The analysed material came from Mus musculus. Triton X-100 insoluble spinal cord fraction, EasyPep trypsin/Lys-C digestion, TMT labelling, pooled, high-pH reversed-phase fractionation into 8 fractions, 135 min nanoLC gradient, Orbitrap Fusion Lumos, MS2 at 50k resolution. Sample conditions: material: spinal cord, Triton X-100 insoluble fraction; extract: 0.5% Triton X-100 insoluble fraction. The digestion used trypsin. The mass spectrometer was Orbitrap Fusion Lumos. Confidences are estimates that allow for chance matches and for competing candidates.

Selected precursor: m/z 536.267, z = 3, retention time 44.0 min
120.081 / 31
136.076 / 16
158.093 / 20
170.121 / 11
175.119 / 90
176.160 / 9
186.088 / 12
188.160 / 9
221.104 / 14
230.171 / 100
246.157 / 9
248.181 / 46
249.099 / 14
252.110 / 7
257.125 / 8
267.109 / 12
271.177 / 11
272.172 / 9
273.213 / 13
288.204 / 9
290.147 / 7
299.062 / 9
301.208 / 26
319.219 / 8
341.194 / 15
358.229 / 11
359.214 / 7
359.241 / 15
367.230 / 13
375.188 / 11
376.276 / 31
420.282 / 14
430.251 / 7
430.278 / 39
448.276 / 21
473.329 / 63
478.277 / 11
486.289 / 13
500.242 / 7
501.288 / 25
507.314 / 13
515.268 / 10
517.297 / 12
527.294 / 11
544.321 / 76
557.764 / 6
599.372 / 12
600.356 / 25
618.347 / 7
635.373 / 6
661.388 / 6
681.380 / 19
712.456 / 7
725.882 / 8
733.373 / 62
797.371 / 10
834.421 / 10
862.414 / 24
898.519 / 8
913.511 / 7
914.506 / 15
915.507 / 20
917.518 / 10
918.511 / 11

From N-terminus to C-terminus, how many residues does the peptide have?
Peptide length = 12 residues.

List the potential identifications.
[TMT6plex]-AFSM[Oxidation]DEHNAALR (confidence 99%)

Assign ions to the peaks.
ion	m/z
y1+	175.119
y2+	288.204
y3+	359.241
y4+	430.278
y5+	544.321
y6+	681.380
y6++	341.194
b1+	301.208
b2+	448.276
b5+	797.371
y1-NH3+	158.093
y2-NH3+	271.177
y5-NH3+	527.294
b3-H2O+	517.297
b4-CH4SO+	618.347
b5-CH4SO+	733.373
b6-CH4SO+	862.414
a1+	273.213
a2+	420.282
a3+	507.314
internal NAA	257.125
imm. F	120.081
tag ion	230.171

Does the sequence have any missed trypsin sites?
Count: 0.

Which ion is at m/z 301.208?
The identity of the m/z 301.208 peak is b1+: the first residue (A), charge 1+.

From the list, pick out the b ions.
b1, b2 and b5.

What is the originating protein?
G-protein coupled receptor family C group 5 member B (Gprc5b, Q923Z0), residues 335 to 346.